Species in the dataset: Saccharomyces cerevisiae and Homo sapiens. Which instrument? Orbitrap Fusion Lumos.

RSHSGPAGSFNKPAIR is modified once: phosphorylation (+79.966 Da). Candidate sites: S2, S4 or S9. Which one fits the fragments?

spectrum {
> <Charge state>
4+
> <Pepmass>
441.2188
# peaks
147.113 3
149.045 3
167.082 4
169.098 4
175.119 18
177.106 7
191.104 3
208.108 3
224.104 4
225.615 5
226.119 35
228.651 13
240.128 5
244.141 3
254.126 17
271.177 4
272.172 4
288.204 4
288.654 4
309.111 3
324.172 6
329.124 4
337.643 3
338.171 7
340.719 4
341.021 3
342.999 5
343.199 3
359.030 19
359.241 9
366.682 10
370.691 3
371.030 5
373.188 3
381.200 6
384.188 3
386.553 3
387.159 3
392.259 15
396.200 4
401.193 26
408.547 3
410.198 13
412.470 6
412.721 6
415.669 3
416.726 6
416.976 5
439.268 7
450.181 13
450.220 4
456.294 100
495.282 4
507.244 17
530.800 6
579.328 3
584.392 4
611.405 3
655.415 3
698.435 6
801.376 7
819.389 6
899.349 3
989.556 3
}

So it is S4: RSHS[Phospho]GPAGSFNKPAIR. What is seen for b3 2+ at 191.104, b2 at 244.141 and b3 at 381.200 fits S4 and does not fit S2. b8 2+ at 415.669, y9 2+ at 495.282 and y10 2+ at 530.800: consistent with S4, not with S9.

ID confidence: very high
Assignments:
| m/z | ion |
|---|---|
| 169.098 | PA internal |
| 175.119 | y1 |
| 191.104 | b3 2+ |
| 225.615 | b4-H3PO4 2+ |
| 226.119 | GPA internal |
| 228.651 | y4 2+ |
| 244.141 | b2 |
| 254.126 | b5-H3PO4 2+ |
| 271.177 | y2-NH3 |
| 288.204 | y2 |
| 338.171 | b7-H3PO4 2+ |
| 359.241 | y3 |
| 366.682 | b8-H3PO4 2+ |
| 381.200 | b3 |
| 386.553 | y11 3+ |
| 387.159 | b7 2+ |
| 410.198 | b9-H3PO4 2+ |
| 415.669 | b8 2+ |
| 416.726 | prec-H3PO4 4+ |
| 416.976 | prec-H3PO4 4+ M+1 |
| 439.268 | y4-NH3 |
| 450.181 | b9-H2O 2+ |
| 450.220 | b4-H3PO4 |
| 456.294 | y4 |
| 495.282 | y9 2+ |
| 507.244 | b5-H3PO4 |
| 530.800 | y10 2+ |
| 579.328 | y11 2+ |
| 584.392 | y5 |
| 698.435 | y6 |
| 819.389 | b9-H3PO4 |
| 899.349 | b9-H2O |
| 989.556 | y9 |